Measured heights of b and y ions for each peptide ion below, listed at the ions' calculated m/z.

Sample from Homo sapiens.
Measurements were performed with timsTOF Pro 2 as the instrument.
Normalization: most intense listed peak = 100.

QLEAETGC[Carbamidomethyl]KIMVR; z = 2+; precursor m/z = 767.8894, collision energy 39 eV
242.1499 / 100.0 b2
371.1925 / 19.6 b3
405.2278 / 76.5 y3
442.2296 / 43.1 b4
518.3119 / 23.5 y4
571.2722 / 47.1 b5
646.4069 / 92.1 y5
863.4590 / 74.5 y7
964.5067 / 51.0 y8
1093.5493 / 41.2 y9
1164.5864 / 98.0 y10
1293.6290 / 43.1 y11

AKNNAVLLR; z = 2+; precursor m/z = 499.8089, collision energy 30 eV
200.1394 / 46.1 b2
288.2030 / 33.3 y2
401.2871 / 14.1 y3
500.3555 / 50.0 y4
571.3926 / 28.2 y5
598.3307 / 30.8 b6
685.4355 / 38.5 y6
799.4785 / 100.0 y7

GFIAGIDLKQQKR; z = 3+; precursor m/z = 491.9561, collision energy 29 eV
303.2139 / 33.1 y2
318.1812 / 6.8 b3
344.2166 / 17.2 y5++
389.2183 / 22.7 b4
400.7587 / 23.9 y6++
431.2725 / 24.5 y3
458.2686 / 33.1 b9++
458.2722 / 66.9 y7++
514.8142 / 28.2 y8++
543.3250 / 61.3 y9++
559.3239 / 42.9 b6
559.3311 / 100.0 y4
578.8435 / 62.0 y10++
635.3855 / 32.5 y11++
650.3746 / 30.7 b12++
687.4260 / 23.9 y5
800.5101 / 6.8 y6
915.5298 / 36.8 b9
915.5370 / 46.0 y7
1085.6426 / 23.3 y9
1156.6797 / 6.1 y10

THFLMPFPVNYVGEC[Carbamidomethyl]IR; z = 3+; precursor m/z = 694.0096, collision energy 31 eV
364.1834 / 54.1 b6++
367.1867 / 30.0 y6++
386.1823 / 13.5 b3
448.2337 / 32.9 y3
486.2440 / 36.5 b8++
499.2664 / 47.1 b4
505.7398 / 20.6 y8++
535.7783 / 28.2 b9++
577.2762 / 12.9 y4
592.7997 / 6.5 b10++
603.8004 / 24.7 y10++
630.3068 / 65.3 b5
634.2977 / 100.0 y5
674.3314 / 12.9 b11++
727.3596 / 25.9 b6
733.3661 / 57.1 y6
874.4280 / 64.7 b7
896.4294 / 29.4 y7
1010.4724 / 40.6 y8
1070.5492 / 11.8 b9
1109.5408 / 6.5 y9
1184.5922 / 15.9 b10
1206.5936 / 19.4 y10

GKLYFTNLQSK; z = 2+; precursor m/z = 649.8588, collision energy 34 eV
299.2078 / 100.0 b3
462.2711 / 93.3 b4
589.3304 / 63.3 y5
609.3395 / 46.7 b5
690.3781 / 75.0 y6
710.3872 / 18.3 b6
837.4465 / 18.3 y7
1000.5098 / 41.7 y8
1065.5728 / 58.3 b9
1113.5939 / 81.7 y9